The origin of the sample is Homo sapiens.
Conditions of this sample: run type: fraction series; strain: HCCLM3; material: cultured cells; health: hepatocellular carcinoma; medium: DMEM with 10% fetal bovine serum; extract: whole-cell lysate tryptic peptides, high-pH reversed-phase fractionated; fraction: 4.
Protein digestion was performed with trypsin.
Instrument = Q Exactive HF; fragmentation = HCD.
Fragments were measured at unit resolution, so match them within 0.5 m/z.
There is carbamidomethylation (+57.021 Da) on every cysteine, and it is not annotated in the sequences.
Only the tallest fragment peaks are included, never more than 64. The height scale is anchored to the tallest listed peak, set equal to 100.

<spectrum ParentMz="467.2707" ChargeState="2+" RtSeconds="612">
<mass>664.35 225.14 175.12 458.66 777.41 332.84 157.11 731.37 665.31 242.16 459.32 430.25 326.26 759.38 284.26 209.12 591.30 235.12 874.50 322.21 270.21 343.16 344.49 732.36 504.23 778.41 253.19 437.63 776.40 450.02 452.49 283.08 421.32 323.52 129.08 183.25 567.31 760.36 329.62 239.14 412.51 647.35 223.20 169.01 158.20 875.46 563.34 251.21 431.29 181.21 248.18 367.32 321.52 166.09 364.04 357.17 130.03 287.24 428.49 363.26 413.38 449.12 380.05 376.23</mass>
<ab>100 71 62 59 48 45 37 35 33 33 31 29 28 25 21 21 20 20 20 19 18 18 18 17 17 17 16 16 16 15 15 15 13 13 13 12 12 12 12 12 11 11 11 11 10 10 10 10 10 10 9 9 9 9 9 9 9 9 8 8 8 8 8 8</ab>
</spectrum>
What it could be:
#1 RIPHSPAR - very strong, 99%
Mods: none
Molecular formula: C40H68N16O10
Mass error: -3.8 ppm
Cleavages seen: 6 of 7
From protein: Liprin-alpha-1 (PPFIA1, Q13136)
Position in protein: 704-711
Identified fragments:
y6: 664.35
y1: 175.12
precursor-H2O++: 458.66
y7: 777.41
y6++: 332.84
y1-H2O: 157.11
y6 isotope: 665.31
a2: 242.16
y4: 430.25
b7: 759.38
y5++: 284.26
b5: 591.30
b2: 270.21
y3: 343.16
b4: 504.23
y7 isotope: 778.41
b2-NH3: 253.19
a1: 129.08
y5: 567.31
y4 isotope: 431.29
b3: 367.32